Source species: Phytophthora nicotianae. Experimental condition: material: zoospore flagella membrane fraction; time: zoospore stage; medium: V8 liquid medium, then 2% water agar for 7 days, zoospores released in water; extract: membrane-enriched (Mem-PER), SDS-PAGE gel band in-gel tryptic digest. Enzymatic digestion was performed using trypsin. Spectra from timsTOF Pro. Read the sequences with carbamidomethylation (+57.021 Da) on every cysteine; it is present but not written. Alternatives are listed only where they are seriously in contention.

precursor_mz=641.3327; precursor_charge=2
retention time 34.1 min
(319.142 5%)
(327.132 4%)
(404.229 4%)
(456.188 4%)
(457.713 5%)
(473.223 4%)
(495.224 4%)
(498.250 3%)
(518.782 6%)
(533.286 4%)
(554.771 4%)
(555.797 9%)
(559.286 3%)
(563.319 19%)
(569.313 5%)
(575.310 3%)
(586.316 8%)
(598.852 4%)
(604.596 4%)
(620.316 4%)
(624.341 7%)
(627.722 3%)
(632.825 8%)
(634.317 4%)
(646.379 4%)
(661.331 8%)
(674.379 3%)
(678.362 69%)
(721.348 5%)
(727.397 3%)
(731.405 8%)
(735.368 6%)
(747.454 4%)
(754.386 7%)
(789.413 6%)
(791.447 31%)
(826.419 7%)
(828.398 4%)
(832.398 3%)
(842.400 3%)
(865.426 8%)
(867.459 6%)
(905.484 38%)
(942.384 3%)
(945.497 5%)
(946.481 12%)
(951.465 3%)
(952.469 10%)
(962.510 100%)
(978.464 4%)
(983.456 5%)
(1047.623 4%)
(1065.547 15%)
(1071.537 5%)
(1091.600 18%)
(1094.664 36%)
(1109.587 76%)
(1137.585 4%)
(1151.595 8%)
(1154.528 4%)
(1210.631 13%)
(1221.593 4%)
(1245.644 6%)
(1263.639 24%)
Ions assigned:
m/z 678.362: y5
m/z 791.447: y6 +L
m/z 905.484: y7 +N
m/z 962.510: y8 +G
m/z 1109.587: y9 +F
m/z 1210.631: y10 +T
m/z 661.331: y5-NH3
m/z 945.497: y8-NH3
m/z 473.223: b5-H2O
m/z 632.825: precursor-NH3++
m/z 319.142: FGN internal
Best match: ATFGNLDQFLR, near certain, 99%
Mods: none
Calculated monoisotopic mass: 1280.6513 Da
Intensity explained: 50%
Backbone bonds with an ion: 6 of 10
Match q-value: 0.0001
Order not shown by the fragments: D7-R11